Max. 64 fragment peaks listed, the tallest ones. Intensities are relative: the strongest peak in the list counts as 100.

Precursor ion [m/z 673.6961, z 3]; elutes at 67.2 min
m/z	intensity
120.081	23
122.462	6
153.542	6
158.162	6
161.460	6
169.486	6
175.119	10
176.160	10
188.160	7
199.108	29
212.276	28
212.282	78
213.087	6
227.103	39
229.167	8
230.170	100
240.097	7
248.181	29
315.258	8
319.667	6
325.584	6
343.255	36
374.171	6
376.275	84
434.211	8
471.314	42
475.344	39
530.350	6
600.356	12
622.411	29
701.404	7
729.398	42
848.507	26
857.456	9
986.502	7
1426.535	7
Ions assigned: {"y_1": 376.275, "y_2": 475.344, "y_3": 622.411, "y_5": 848.507, "b_1": 343.255, "b_2": 471.314, "b_3": 600.356, "b_4": 729.398, "b_5": 857.456, "b_6": 986.502, "a_1": 315.258, "a_4": 701.404, "internal PE-CO": 199.108, "internal PE": 227.103, "internal PEF": 374.171, "imm F": 120.081, "intact tag": 230.170}
Suggested sequence: (+229.16)-LQEEQENAPEFVK(+229.16), probability 99%
Mods: a TMT 6/10/11-plex tag on the N-terminus and a TMT 6/10/11-plex tag on K13
Elemental formula: C84[13C]8H145N19[15N]2O29
Calculated monoisotopic mass: 2018.0726 Da
Mass error: -3.0 ppm
Matched intensity: 68%
From protein: Protein FAM107B (Fam107b, Q3TGF2)
Protein positions: 101-113
Taxon: Mus musculus
Neutral mass: 2018.066 Da
Order taken from the database: N7-A8, P9-E10

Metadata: The analysed material came from Mus musculus. Enzymatic digestion was performed using trypsin. Instrument = Q Exactive HF.